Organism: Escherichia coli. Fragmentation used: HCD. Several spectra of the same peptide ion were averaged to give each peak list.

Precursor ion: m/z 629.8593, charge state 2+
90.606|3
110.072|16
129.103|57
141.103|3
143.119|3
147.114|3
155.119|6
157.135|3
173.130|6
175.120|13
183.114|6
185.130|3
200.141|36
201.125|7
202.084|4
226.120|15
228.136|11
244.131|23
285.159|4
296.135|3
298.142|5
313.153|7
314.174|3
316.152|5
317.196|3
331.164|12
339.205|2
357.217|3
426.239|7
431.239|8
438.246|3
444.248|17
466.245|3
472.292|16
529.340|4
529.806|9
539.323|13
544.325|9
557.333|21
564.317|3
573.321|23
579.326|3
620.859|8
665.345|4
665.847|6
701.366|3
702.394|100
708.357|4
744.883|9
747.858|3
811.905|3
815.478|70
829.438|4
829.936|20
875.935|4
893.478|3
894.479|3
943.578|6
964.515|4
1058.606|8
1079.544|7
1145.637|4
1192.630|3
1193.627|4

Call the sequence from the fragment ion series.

The precursor has m/z 629.8593 and charge 2+, which gives a neutral mass of 1257.704 Da.

Reading the y ions from the C-terminus, with water plus a proton (19.018) as the start:
y1 175.120: +156.102 = R
y3 317.196: +142.076 = possibly A + A
y4 431.239: +114.043 = N
y5 544.325: +113.086 = L/I
y7 702.394: +158.069 = perhaps A + S, or G + T (order unknown)
y8 815.478: +113.084 = L/I
y9 943.578: +128.100 = K
y10 1058.606: +115.028 = D
y11 1145.637: +87.031 = S
What is left from the last y ion to MH+: 113.07 = L/I

We read the b series from the N-terminus, starting from a proton (1.007):
b2 201.125: +200.118 = perhaps L/I + S, or T + V (order unknown)
b3 316.152: +115.027 = D
b4 444.248: +128.096 = K
b5 557.333: +113.085 = L/I

Combined: LSDKL{158.069}LN{142.076}R. These steps give only the mass of each gap. L is written for L/I.

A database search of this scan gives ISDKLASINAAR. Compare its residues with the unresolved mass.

158.069 Da is AS, whose residues add up to 158.069.
142.076 Da is AA, whose residues add up to 142.074.
Whole peptide: calculated 1257.704 Da, measured 1257.704.

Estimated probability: 99%
Peak assignments:
- LA-CO internal, 157.135
- a_2, 173.130
- y_1, 175.120
- b_2-H2O, 183.114
- LA internal, 185.130
- IN-CO internal, 200.141
- b_2, 201.125
- IN internal, 228.136
- DK internal, 244.131
- b_3-H2O, 298.142
- SDK-H2O internal, 313.153
- b_3, 316.152
- y_3, 317.196
- SDK internal, 331.164
- DKL internal, 357.217
- b_4-H2O, 426.239
- y_4, 431.239
- b_4, 444.248
- y_9^2+, 472.292
- a_5, 529.340
- y_10^2+, 529.806
- b_5-H2O, 539.323
- y_5, 544.325
- b_5, 557.333
- y_11-H2O^2+, 564.317
- y_11^2+, 573.321
- precursor-H2O^2+, 620.859
- y_7, 702.394
- y_8, 815.478
- y_9, 943.578
- y_10, 1058.606
- y_11, 1145.637